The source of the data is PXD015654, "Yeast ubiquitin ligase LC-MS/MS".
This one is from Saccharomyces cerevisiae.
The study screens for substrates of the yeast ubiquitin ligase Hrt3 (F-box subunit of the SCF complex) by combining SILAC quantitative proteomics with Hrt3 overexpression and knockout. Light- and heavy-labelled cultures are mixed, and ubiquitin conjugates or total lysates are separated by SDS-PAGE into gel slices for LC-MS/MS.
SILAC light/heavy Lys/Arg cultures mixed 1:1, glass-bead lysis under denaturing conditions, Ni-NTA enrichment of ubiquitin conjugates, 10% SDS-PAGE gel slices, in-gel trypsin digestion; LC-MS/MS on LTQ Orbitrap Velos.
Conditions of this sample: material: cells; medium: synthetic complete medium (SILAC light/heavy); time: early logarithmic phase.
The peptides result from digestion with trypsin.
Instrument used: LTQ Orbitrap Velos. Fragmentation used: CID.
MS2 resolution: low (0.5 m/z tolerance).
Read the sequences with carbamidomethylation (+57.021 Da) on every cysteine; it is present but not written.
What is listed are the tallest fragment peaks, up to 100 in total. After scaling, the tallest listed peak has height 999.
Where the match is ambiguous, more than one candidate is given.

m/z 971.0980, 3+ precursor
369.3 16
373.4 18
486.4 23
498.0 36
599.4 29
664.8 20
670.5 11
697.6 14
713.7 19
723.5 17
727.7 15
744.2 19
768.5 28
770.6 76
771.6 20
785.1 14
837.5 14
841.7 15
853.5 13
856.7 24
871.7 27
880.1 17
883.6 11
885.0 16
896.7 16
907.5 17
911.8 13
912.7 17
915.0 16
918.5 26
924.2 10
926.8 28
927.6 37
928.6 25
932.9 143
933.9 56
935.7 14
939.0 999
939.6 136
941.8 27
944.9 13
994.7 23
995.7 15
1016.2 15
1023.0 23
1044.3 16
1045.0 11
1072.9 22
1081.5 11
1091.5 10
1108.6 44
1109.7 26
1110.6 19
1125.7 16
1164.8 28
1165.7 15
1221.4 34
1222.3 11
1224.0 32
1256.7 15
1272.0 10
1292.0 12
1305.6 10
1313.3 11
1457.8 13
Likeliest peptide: RFS[Phospho]IIAGGSPSSSQEAFDSHGNTEHGR (confidence 90%)
PTMs: phosphorylation on S3 | Molecular formula: C118H180N39O46P | Monoisotopic mass: 2910.2682 Da | Share of listed intensity explained: 12% | Protein's organism: Saccharomyces cerevisiae | Order not shown by the fragments: R1-S3, I5-A6, G7-D18, S19-H20, G21-R27
Annotation: 770.6 [y7], 498.0 [y9²⁺], 1072.9 [y21²⁺], 1164.8 [y23²⁺], 1221.4 [y24²⁺], 768.5 [b6], 486.4 [b4-H3PO4], 871.7 [b9-H3PO4], 1023.0 [b20-H3PO4²⁺], 771.6 [y7 iso1]